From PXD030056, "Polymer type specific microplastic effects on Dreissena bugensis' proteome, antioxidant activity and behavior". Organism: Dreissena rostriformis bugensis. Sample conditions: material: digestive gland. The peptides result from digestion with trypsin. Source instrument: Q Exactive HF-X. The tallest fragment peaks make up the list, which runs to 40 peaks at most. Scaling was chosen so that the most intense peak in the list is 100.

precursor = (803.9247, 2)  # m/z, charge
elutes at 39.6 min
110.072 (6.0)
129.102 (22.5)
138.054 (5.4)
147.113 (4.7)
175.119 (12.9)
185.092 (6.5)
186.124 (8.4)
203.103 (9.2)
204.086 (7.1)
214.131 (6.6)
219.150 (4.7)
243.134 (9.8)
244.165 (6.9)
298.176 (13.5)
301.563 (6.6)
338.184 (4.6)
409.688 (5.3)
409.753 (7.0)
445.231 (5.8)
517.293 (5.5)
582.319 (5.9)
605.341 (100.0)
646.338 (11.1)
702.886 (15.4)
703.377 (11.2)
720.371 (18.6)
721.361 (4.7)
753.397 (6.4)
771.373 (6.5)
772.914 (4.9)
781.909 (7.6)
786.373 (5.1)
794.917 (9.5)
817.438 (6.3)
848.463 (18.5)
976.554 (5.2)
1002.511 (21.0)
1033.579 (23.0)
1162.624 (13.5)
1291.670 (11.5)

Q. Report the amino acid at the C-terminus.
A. Arginine (R).

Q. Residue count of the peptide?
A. A total of 14 residues.

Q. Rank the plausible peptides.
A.
* TTLEEGKKDPVAYR: 99%

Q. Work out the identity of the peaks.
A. 175.119 y1, 185.092 b2-H2O, 186.124 internal GK, 203.103 b2, 243.134 internal LE, 298.176 b3-H2O, 338.184 y2, 445.231 b4, 517.293 y9++, 605.341 y5, 646.338 y11++, 702.886 y12++, 720.371 y6, 753.397 y13++, 794.917 parent-H2O++, 848.463 y7, 976.554 y8, 1002.511 b9, 1033.579 y9, 1162.624 y10, 1291.670 y11

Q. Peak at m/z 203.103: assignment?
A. Ion b2 is the peak at m/z 203.103: the first 2 residues (TT), charge 1+.

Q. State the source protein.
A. Probable glutamine--tRNA ligase (DPMN_121065, A0A9D4GSU7, Dreissena polymorpha), residues 413 to 426 (not unique: other genes encoding it, 1).

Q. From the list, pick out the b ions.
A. b2, b4 and b9.